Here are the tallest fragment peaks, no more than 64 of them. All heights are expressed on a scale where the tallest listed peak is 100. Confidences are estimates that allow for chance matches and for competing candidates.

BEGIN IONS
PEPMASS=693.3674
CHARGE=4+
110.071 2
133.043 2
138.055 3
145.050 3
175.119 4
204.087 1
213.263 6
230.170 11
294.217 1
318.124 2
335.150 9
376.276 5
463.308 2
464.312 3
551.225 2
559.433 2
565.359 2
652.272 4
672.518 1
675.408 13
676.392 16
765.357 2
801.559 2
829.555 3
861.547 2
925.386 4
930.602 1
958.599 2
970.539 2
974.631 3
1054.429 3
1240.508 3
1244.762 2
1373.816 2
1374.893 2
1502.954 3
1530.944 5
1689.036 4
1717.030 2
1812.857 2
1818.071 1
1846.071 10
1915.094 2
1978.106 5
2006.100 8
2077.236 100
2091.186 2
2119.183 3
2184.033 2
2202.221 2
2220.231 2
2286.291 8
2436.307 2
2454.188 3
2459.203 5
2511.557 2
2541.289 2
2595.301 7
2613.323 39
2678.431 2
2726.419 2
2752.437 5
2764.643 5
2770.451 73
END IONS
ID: [+229.1629]-K[+229.1629]LEESK[+229.1629]QWEC[+57.0215]LTSEC[+57.0215]R
Match confidence: 99%
Bonds covered: 11 of 15
Protein match: Proteasome adapter and scaffold protein ECM29 (ECPAS, Q5VYK3)
Neutral mass: 2769.440 Da
Stretches of unproven order: L2-E3, S5-Q7, S13-E14
Fragment ions:
y1 +R: 175.119
y2 +C[+57.0215]: 335.150
y4 +SE: 551.225
y5 +T: 652.272
y6 +L: 765.357
y7 +C[+57.0215]: 925.386
y8 +E: 1054.429
y9 +W: 1240.508
y12 +SK[+229.1629]Q: 1812.857
y15 +LEE: 2184.033
b1(2+) +[+229.1629]-K[+229.1629]: 294.217
b3 +LE: 829.555
b4 +E: 958.599
b7 +SK[+229.1629]Q: 1530.944
b8 +W: 1717.030
b9 +E: 1846.071
b10 +C[+57.0215]: 2006.100
b11 +L: 2119.183
b12 +T: 2220.231
b14 +SE: 2436.307
y2-NH3: 318.124
b12-H2O: 2202.221
a1: 559.433
a2: 672.518
a3: 801.559
a4: 930.602
a7: 1502.954
a8: 1689.036
a9: 1818.071
a10: 1978.106
a11: 2091.186
parent: 2770.451
immonium C(cam): 133.043
intact tag: 230.170

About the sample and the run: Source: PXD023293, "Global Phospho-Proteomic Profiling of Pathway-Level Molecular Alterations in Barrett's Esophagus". The analysed material came from Homo sapiens. The sample: material: esophageal biopsy; multiplexed: Barrett's esophagus, paired adjacent normal and non-Barrett's control biopsies. Proteins were subjected to digestion with trypsin. Spectra were acquired on Q Exactive HF-X. Processing: isotope clusters collapsed and converted to charge 1; other peaks left as measured.